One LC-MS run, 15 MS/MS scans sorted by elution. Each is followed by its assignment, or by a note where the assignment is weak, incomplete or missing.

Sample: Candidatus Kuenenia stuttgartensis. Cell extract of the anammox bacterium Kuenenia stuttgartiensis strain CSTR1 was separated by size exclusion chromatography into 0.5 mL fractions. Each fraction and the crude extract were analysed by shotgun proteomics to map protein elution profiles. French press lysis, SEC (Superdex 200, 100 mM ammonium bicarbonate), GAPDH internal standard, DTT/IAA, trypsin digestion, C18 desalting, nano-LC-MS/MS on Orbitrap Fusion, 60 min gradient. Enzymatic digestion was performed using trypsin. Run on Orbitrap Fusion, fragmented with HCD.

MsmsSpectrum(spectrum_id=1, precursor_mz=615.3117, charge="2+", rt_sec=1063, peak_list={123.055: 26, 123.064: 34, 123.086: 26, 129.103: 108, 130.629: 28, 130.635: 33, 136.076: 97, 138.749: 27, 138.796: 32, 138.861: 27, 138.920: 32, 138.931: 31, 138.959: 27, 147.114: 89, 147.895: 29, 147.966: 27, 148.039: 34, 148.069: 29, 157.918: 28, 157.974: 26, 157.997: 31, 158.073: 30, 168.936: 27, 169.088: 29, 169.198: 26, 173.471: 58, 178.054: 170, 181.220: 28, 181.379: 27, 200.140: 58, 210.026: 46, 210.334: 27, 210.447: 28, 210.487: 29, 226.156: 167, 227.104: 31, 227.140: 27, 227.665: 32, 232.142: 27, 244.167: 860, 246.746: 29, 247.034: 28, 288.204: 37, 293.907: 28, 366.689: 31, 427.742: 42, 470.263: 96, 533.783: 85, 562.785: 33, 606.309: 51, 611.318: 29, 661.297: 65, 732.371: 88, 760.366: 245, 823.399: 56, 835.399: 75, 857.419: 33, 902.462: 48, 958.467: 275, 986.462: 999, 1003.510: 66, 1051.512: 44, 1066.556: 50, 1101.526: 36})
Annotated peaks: 147.114 -> y1 +K; 244.167 -> y2 +P; 470.263 -> y4 +PE; 427.742 -> y7++ +REV; 1066.556 -> y9 +PD; 533.783 -> y9++; 661.297 -> b5; 760.366 -> b6 +V; 857.419 -> b7 +P; 986.462 -> b8 +E; 129.103 -> y1-H2O; 226.156 -> y2-H2O; 227.140 -> y2-NH3; 732.371 -> a6; 958.467 -> a8; 606.309 -> precursor-H2O++; 227.104 -> internal-PE; 136.076 -> Imm-Y
Ranked matches:
  YPDREVPEPK (99%)

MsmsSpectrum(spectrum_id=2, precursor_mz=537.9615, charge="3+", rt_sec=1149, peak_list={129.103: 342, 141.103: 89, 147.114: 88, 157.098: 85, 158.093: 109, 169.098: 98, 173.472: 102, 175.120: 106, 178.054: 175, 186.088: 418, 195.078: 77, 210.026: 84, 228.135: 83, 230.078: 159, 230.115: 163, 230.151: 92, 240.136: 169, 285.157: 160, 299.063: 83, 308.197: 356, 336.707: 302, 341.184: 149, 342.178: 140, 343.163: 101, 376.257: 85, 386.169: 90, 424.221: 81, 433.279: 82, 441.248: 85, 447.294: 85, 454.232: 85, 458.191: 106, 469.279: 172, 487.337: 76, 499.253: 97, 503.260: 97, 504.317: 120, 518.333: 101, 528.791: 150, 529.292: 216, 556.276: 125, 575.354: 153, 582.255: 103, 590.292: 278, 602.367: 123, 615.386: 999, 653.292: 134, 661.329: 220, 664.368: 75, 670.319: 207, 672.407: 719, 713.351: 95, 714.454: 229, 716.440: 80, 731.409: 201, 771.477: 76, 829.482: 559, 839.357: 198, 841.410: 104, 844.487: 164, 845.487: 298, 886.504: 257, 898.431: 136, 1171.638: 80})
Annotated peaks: 147.114 -> y1 +K; 376.257 -> y3 +TK; 447.294 -> y4 +A; 518.333 -> y5 +A; 615.386 -> y6 +P; 308.197 -> y6++; 714.454 -> y7 +V; 829.482 -> y8 +D; 1171.638 -> y11 +DNI; 664.368 -> y13++ +GV; 186.088 -> b2 +(+57.02)-AG; 285.157 -> b3 +V; 342.178 -> b4 +G; 441.248 -> b5 +V; 556.276 -> b6 +D; 670.319 -> b7 +N; 898.431 -> b9 +ID; 129.103 -> y1-H2O; 653.292 -> b7-NH3; 158.093 -> a2; 240.136 -> internal-PAA; 341.184 -> internal-PAAT; 343.163 -> internal-DNI; 386.169 -> internal-GVDN; 458.191 -> internal-DNID; 469.279 -> internal-PAATK
Ranked matches:
  (+57.02)-AGVGVDNIDVPAATKK (75%)

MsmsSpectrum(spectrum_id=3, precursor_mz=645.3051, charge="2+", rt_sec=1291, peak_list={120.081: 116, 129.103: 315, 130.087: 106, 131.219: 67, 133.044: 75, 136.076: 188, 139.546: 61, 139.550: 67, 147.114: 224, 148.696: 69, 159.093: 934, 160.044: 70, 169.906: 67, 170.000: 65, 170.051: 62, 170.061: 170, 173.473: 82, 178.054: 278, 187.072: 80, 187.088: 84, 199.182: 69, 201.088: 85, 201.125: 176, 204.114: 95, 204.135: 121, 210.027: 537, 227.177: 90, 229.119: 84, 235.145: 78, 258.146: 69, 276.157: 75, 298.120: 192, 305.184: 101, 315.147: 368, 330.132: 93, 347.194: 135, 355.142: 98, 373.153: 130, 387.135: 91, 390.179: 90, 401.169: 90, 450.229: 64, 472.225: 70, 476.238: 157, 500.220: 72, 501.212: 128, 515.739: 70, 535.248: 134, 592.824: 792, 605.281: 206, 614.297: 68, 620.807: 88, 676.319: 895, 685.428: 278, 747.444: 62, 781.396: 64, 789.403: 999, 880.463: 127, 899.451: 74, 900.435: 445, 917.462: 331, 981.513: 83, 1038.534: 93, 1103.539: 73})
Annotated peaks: 147.114 -> y1 +K; 276.157 -> y2 +E; 347.194 -> y3 +A; 476.238 -> y4 +E; 605.281 -> y5 +E; 676.319 -> y6 +A; 789.403 -> y7 +I; 917.462 -> y8 +Q; 1103.539 -> y9 +W; 187.072 -> b2 +AD; 373.153 -> b3 +W; 501.212 -> b4 +Q; 614.297 -> b5 +I; 129.103 -> y1-H2O; 130.087 -> y1-NH3; 258.146 -> y2-H2O; 899.451 -> y8-H2O; 900.435 -> y8-NH3; 450.229 -> y8-H2O++; 355.142 -> b3-H2O; 201.088 -> internal-AE; 315.147 -> internal-WQ; 330.132 -> internal-AEE; 401.169 -> internal-AEEA; 159.093 -> Imm-W
Ranked matches:
  ADWQIAEEAEK (99%)

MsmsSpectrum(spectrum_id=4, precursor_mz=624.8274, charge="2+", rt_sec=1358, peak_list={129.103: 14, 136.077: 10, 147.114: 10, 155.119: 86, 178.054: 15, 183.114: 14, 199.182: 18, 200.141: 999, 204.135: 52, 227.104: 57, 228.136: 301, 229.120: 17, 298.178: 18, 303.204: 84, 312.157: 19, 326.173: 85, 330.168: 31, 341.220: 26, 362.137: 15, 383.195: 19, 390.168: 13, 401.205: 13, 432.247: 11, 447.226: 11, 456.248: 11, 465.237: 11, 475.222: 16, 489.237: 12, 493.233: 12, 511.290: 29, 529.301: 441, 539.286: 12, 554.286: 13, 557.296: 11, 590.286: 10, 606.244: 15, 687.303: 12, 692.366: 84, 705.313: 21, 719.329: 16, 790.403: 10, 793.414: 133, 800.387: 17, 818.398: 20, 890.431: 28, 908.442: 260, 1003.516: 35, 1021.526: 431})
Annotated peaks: 147.114 -> y1 +K; 204.135 -> y2 +G; 303.204 -> y3 +V; 432.247 -> y4 +E; 529.301 -> y5 +P; 692.366 -> y6 +Y; 793.414 -> y7 +T; 908.442 -> y8 +D; 1021.526 -> y9 +I; 228.136 -> b2 +(+57.02)-GI; 341.220 -> b3 +I; 456.248 -> b4 +D; 557.296 -> b5 +T; 129.103 -> y1-H2O; 511.290 -> y5-H2O; 890.431 -> y8-H2O; 1003.516 -> y9-H2O; 539.286 -> b5-H2O; 200.141 -> a2; 227.104 -> internal-PE; 229.120 -> internal-ID; 312.157 -> internal-IDT-H2O; 326.173 -> internal-PEV; 330.168 -> internal-IDT; 383.195 -> internal-PEVG; 390.168 -> internal-YPE; 489.237 -> internal-YPEV; 493.233 -> internal-IDTY; 136.077 -> Imm-Y
Ranked matches:
  (+57.02)-GIIDTYPEVGK (65%)

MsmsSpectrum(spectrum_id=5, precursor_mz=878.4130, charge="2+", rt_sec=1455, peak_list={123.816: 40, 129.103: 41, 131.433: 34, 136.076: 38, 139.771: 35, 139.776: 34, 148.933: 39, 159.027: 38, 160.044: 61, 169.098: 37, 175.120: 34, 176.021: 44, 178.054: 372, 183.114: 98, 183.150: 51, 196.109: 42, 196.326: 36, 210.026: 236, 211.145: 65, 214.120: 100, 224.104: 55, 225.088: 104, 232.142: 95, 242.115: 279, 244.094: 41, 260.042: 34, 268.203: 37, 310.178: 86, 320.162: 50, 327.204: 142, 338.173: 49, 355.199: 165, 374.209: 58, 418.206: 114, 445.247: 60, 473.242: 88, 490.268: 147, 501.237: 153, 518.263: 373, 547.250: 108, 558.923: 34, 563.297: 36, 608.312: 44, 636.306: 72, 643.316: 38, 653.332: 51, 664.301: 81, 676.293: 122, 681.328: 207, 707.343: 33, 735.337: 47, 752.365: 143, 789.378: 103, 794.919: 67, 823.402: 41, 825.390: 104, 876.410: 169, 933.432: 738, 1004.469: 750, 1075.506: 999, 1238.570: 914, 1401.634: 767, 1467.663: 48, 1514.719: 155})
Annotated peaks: 175.120 -> y1 +R; 232.142 -> y2 +G; 418.206 -> y4 +GE; 547.250 -> y5 +E; 676.293 -> y6 +E; 789.378 -> y7 +I; 876.410 -> y8 +S; 933.432 -> y9 +G; 1004.469 -> y10 +A; 1075.506 -> y11 +A; 1238.570 -> y12 +Y; 1401.634 -> y13 +Y; 1514.719 -> y14 +I; 242.115 -> b2 +(+57.02)-SP; 355.199 -> b3 +I; 518.263 -> b4 +Y; 681.328 -> b5 +Y; 752.365 -> b6 +A; 823.402 -> b7 +A; 224.104 -> b2-H2O; 214.120 -> a2; 327.204 -> a3; 490.268 -> a4; 653.332 -> a5; 183.150 -> internal-PI-CO; 211.145 -> internal-PI; 244.094 -> internal-GEG; 374.209 -> internal-PIY; 608.312 -> internal-PIYYA; 136.076 -> Imm-Y
Ranked matches:
  (+57.02)-SPIYYAAGSIEEGEGR (60%)

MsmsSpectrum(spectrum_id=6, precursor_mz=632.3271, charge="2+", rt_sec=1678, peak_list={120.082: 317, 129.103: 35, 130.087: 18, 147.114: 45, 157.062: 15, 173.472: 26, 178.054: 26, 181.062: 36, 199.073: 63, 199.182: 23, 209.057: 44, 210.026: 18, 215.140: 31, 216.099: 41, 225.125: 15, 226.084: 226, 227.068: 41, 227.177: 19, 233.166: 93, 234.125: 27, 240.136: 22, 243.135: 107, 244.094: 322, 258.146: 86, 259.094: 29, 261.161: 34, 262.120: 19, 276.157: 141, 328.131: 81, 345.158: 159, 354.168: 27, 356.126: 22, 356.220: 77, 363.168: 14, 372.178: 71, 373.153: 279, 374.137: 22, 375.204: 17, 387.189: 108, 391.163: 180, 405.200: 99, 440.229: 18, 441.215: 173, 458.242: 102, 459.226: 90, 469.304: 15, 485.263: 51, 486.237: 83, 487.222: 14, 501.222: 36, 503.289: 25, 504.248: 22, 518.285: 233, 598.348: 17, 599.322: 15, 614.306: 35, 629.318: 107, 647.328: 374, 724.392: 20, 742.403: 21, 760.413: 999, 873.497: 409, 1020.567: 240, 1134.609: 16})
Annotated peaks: 147.114 -> y1 +K; 276.157 -> y2 +E; 405.200 -> y3 +E; 518.285 -> y4 +L; 647.328 -> y5 +E; 760.413 -> y6 +I; 873.497 -> y7 +I; 1020.567 -> y8 +F; 1134.609 -> y9 +N; 244.094 -> b2 +EN; 391.163 -> b3 +F; 504.248 -> b4 +I; 129.103 -> y1-H2O; 130.087 -> y1-NH3; 258.146 -> y2-H2O; 387.189 -> y3-H2O; 629.318 -> y5-H2O; 742.403 -> y6-H2O; 226.084 -> b2-H2O; 227.068 -> b2-NH3; 373.153 -> b3-H2O; 374.137 -> b3-NH3; 486.237 -> b4-H2O; 487.222 -> b4-NH3; 599.322 -> b5-H2O; 216.099 -> a2; 363.168 -> a3; 199.182 -> internal-II-CO; 215.140 -> internal-IE-CO; 225.125 -> internal-IE-H2O; 227.177 -> internal-II; 233.166 -> internal-FI-CO; 234.125 -> internal-NF-CO; 243.135 -> internal-IE; 259.094 -> internal-EE; 261.161 -> internal-FI; 262.120 -> internal-NF; 354.168 -> internal-ELE-H2O; 356.220 -> internal-IIE; 372.178 -> internal-ELE; 375.204 -> internal-NFI; 469.304 -> internal-IIEL; 485.263 -> internal-IELE; 501.222 -> internal-ELEE; 503.289 -> internal-FIIE; 120.082 -> Imm-F
Ranked matches:
  ENFIIELEEK (99%)

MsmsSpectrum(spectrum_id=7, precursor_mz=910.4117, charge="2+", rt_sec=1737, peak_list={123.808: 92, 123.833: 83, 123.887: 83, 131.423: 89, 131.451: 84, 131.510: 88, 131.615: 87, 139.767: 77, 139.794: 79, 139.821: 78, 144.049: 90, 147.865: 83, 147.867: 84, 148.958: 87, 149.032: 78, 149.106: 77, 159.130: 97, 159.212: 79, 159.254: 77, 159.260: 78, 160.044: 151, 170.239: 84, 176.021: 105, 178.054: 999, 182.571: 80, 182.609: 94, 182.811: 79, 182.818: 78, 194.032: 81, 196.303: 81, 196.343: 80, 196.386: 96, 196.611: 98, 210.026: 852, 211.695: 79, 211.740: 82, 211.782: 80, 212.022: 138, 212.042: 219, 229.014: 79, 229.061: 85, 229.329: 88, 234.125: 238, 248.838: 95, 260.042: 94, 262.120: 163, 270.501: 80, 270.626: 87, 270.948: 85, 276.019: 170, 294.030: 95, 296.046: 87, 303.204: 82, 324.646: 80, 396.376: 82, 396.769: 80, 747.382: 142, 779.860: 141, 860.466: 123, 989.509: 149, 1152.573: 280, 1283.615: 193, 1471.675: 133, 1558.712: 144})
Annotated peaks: 303.204 -> y3 +GVK; 747.382 -> y6 +SH(+57.02)Y; 860.466 -> y7 +I; 989.509 -> y8 +E; 1152.573 -> y9 +Y; 1283.615 -> y10 +M; 1471.675 -> y12 +GM; 1558.712 -> y13 +S; 779.860 -> y13++; 262.120 -> b2 +NF; 234.125 -> a2
Ranked matches:
  NFSGMMYEISH(+57.02)YGVK (70%)

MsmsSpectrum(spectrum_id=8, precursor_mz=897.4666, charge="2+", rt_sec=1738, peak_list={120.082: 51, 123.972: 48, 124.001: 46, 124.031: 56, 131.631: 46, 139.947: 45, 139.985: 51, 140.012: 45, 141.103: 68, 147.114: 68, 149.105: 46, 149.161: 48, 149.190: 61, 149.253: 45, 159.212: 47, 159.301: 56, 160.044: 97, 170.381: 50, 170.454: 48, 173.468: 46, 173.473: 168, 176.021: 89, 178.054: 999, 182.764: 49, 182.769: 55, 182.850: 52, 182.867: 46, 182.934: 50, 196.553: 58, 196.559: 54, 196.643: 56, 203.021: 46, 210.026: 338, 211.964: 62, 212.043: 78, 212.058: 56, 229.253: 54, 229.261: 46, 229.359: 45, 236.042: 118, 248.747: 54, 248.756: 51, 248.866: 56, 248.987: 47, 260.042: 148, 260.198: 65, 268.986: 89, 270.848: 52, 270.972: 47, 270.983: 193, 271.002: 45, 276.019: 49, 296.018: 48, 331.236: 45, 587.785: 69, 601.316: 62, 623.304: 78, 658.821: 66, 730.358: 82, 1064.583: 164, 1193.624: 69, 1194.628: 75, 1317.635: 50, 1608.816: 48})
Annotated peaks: 147.114 -> y1 +K; 260.198 -> y2 +L; 331.236 -> y3 +A; 1064.583 -> y10; 1193.624 -> y11 +E; 1608.816 -> y15; 601.316 -> b5; 730.358 -> b6 +E; 587.785 -> b10++; 623.304 -> b11++ +A; 658.821 -> b12++ +A; 120.082 -> Imm-F; 1194.628 -> y11 M+1
Ranked matches:
  K(+57.02)GQMVEPFAEAAFALK (25%)
  (+57.02)-KGQMVEPFAEAAFALK (25%)
  KGQM(+57.02)VEPFAEAAFALK (25%)
The peaks do not settle the modification site.

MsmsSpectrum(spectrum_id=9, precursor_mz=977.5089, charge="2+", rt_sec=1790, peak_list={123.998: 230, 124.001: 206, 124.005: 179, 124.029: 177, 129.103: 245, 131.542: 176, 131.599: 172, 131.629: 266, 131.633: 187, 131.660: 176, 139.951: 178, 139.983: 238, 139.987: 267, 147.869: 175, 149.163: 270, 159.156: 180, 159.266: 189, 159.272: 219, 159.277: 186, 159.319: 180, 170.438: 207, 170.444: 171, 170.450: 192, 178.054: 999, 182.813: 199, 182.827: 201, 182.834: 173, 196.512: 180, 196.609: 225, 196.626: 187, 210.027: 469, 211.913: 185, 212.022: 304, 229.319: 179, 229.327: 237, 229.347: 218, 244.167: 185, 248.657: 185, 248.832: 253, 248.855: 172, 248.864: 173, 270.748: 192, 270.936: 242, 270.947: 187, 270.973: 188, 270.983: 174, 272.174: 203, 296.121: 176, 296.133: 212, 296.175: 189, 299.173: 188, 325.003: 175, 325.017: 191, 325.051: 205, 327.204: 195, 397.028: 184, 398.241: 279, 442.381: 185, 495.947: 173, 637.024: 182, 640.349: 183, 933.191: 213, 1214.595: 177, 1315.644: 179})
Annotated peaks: 244.167 -> y2 +KP; 1214.595 -> y10; 1315.644 -> y11 +T; 327.204 -> b3 +VLN; 398.241 -> b4 +A; 640.349 -> y5-H2O
Ranked matches:
  VLNALQTGELC(+57.02)PVEWKP (80%)

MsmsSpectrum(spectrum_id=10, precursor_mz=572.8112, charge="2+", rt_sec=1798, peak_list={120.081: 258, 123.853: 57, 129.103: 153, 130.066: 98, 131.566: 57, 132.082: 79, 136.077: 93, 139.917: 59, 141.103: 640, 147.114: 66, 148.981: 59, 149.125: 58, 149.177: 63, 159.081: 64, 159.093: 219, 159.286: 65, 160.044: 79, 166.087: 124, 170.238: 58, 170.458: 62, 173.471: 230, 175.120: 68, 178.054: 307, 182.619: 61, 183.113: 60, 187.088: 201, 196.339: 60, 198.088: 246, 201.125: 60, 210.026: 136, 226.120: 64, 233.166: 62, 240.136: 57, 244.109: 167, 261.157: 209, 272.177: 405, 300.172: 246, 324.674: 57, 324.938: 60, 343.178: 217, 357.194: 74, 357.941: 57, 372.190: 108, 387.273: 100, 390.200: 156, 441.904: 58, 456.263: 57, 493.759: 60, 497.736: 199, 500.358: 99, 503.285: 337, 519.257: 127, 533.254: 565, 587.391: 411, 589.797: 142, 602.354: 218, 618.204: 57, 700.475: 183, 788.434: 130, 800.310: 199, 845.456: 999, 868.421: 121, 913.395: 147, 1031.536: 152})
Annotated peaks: 147.114 -> y1 +K; 261.157 -> y2 +N; 390.200 -> y3 +E; 503.285 -> y4 +L; 602.354 -> y5 +V; 788.434 -> y6 +W; 845.456 -> y7 +G; 1031.536 -> y8 +W; 300.172 -> b2 +LW; 357.194 -> b3 +G; 129.103 -> y1-H2O; 372.190 -> y3-H2O; 272.177 -> a2; 343.178 -> internal-GWV; 456.263 -> internal-GWVL; 159.093 -> Imm-W
Ranked matches:
  LWGWVLENK (99%)

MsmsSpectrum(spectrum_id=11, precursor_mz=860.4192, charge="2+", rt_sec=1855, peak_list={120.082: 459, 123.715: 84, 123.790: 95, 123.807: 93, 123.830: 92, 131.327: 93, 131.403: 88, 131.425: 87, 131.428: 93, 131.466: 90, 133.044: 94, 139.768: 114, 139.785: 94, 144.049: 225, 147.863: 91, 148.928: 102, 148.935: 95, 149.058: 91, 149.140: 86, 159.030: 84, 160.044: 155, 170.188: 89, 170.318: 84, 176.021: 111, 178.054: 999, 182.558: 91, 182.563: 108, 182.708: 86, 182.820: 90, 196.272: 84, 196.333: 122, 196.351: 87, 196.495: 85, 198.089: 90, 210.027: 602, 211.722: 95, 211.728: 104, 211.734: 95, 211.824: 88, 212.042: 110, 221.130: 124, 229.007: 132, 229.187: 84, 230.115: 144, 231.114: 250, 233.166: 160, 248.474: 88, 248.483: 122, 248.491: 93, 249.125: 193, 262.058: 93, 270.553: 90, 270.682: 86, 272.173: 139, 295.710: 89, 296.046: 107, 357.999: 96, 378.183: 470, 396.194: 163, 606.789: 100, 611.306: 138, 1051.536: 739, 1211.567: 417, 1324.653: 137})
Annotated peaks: 611.306 -> y5; 1051.536 -> y9; 1211.567 -> y10 +C(+57.02); 1324.653 -> y11 +I; 249.125 -> b2 +FT; 396.194 -> b3 +F; 231.114 -> b2-H2O; 378.183 -> b3-H2O; 221.130 -> a2; 120.082 -> Imm-F; 133.044 -> Imm-C(cam)
Ranked matches:
  FTFIC(+57.02)PTEITEFSK (90%)

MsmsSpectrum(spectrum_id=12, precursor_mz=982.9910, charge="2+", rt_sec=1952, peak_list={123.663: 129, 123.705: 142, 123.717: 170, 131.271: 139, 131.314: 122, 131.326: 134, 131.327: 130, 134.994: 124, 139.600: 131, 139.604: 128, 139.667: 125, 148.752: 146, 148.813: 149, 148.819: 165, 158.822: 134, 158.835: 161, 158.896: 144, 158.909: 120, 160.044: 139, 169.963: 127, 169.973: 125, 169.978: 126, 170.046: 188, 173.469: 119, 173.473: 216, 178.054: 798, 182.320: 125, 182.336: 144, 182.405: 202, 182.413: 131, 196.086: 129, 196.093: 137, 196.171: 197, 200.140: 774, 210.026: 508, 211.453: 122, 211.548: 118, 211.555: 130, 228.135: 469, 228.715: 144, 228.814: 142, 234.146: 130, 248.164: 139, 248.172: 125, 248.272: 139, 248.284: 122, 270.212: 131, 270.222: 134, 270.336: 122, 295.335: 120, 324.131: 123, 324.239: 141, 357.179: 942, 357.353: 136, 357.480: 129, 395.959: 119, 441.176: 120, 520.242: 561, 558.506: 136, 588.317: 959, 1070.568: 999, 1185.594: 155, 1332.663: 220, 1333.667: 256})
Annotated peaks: 234.146 -> y2 +SK; 588.317 -> y5 +PAW; 1070.568 -> y10; 1185.594 -> y11 +D; 1332.663 -> y12 +F; 228.135 -> b2 +(+57.02)-GI; 357.179 -> b3 +E; 520.242 -> b4 +Y; 200.140 -> a2; 1333.667 -> y12 M+1
Ranked matches:
  (+57.02)-GIEYIFDPGQSLPAWSK (75%)

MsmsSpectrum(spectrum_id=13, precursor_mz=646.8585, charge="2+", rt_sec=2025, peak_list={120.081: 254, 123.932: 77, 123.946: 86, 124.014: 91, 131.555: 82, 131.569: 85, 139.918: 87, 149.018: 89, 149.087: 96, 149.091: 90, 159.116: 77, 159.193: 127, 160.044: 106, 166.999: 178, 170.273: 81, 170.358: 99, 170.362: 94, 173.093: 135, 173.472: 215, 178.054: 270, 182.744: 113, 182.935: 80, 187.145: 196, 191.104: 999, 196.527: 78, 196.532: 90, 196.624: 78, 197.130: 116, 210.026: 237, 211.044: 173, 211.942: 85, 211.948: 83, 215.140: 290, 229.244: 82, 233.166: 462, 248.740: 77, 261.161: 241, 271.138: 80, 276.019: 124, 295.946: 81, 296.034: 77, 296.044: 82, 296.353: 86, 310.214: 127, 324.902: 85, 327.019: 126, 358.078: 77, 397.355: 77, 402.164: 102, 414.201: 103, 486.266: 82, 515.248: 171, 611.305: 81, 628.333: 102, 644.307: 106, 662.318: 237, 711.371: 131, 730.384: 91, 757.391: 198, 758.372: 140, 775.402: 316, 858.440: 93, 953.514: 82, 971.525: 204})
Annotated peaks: 191.104 -> y2 +TA; 261.161 -> b2 +LF; 662.318 -> b6; 775.402 -> b7 +I; 173.093 -> y2-H2O; 644.307 -> b6-H2O; 757.391 -> b7-H2O; 758.372 -> b7-NH3; 971.525 -> b9-H2O; 233.166 -> a2; 402.164 -> internal-TDAN; 414.201 -> internal-DANI; 120.081 -> Imm-F
Ranked matches:
  LFTDANIITITA (75%)

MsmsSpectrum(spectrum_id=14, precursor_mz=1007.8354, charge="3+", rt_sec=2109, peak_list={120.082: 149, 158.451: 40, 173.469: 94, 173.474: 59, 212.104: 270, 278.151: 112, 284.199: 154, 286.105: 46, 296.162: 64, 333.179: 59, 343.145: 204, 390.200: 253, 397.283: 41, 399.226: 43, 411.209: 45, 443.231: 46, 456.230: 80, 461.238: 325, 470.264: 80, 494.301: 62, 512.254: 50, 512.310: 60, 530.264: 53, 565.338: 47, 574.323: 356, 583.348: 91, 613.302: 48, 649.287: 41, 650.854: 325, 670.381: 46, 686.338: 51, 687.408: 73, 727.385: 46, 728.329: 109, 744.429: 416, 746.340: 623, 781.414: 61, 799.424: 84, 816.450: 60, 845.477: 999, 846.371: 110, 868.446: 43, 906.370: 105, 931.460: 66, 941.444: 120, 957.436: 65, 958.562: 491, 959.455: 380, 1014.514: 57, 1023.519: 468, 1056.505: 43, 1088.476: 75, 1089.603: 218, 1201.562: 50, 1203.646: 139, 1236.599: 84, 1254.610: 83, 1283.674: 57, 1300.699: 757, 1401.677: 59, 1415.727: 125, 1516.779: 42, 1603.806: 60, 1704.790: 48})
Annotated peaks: 333.179 -> y3 +GEK; 390.200 -> y4 +G; 461.238 -> y5 +A; 574.323 -> y6 +I; 687.408 -> y7 +I; 744.429 -> y8 +G; 845.477 -> y9 +T; 958.562 -> y10 +I; 1089.603 -> y11 +M; 1203.646 -> y12 +N; 1300.699 -> y13 +P; 650.854 -> y13++; 1415.727 -> y14 +D; 1516.779 -> y15 +T; 1603.806 -> y16 +S; 284.199 -> b3 +LGI; 397.283 -> b4 +L; 512.310 -> b5 +D; 583.348 -> b6 +A; 670.381 -> b7 +S; 799.424 -> b8 +E; 959.455 -> b9 +C(+57.02); 1056.505 -> b10 +P; 443.231 -> y5-H2O; 1283.674 -> y13-NH3; 494.301 -> b5-H2O; 565.338 -> b6-H2O; 781.414 -> b8-H2O; 941.444 -> b9-H2O; 931.460 -> a9; 212.104 -> internal-PN; 343.145 -> internal-PNM; 399.226 -> internal-GILD; 456.230 -> internal-PNMI; 120.082 -> Imm-F
Ranked matches:
  LGILDASEC(+57.02)PP(+15.99)TFSTDPNMITGIIAGGEK with an M+1 precursor (60%)
  LGILDASEC(+57.02)P(+15.99)PTFSTDPNMITGIIAGGEK with an M+1 precursor (25%)
The peaks do not settle the modification site.

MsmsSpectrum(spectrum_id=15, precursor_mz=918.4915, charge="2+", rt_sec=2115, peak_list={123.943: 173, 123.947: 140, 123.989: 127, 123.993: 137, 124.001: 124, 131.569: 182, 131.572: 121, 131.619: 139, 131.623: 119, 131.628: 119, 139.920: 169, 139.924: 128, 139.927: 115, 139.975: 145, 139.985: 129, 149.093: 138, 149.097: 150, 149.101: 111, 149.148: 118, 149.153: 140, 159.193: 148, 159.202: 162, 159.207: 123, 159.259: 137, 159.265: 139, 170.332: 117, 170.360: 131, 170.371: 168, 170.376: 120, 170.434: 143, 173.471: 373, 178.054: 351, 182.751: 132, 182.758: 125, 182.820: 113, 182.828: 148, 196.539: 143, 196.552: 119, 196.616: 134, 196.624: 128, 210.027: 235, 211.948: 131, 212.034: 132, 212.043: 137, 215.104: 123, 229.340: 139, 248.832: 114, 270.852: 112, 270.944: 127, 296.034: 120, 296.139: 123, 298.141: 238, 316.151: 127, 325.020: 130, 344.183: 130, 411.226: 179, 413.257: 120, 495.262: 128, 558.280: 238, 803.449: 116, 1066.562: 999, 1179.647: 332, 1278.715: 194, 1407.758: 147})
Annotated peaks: 495.262 -> y4; 1066.562 -> y9; 1179.647 -> y10 +L; 1278.715 -> y11 +V; 1407.758 -> y12 +E; 215.104 -> b2 +DV; 316.151 -> b3 +T; 558.280 -> b5 +LE; 298.141 -> b3-H2O; 411.226 -> b4-H2O; 344.183 -> internal-TLE
Ranked matches:
  DVTLEVLPVFEVGQYK (90%)